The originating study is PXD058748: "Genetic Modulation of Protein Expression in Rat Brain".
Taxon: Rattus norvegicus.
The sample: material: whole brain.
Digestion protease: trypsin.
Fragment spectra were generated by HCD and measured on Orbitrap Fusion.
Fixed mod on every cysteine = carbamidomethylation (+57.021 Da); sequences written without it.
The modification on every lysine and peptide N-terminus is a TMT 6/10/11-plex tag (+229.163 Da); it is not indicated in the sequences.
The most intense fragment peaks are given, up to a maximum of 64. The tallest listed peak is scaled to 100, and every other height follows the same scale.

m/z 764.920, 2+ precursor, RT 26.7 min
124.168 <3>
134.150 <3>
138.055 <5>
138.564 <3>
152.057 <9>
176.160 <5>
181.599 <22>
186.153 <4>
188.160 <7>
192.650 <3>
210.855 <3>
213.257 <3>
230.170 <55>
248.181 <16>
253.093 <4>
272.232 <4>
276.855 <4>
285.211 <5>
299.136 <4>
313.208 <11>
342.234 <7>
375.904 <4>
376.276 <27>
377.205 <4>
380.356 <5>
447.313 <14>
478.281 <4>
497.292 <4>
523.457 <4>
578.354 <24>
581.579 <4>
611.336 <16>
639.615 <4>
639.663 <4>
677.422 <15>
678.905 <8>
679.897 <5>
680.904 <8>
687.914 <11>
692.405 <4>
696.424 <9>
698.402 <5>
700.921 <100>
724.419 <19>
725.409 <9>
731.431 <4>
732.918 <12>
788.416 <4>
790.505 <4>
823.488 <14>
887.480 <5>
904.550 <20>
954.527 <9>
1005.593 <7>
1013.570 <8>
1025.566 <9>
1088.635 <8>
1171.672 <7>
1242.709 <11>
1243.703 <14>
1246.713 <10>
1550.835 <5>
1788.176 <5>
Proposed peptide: M[Oxidation]M[Oxidation]TNLVMAK - near certain, 99%
Chemical formula: C59[13C]8H119N13[15N]2O18S3 | Observed mass: 1527.825 Da
Explained peaks: intact tag (230.170), y1+ (376.276), y3+ (578.354), y6+ (904.550), y4+ (677.422), y2+ (447.313), prec-CH4SO++ (732.918), y8-CH4SO+ (1088.635), y7+ (1005.593), b6-CH4SO+ (887.480), b1+ (377.205), b5-CH4SO+ (788.416), y5+ (790.505)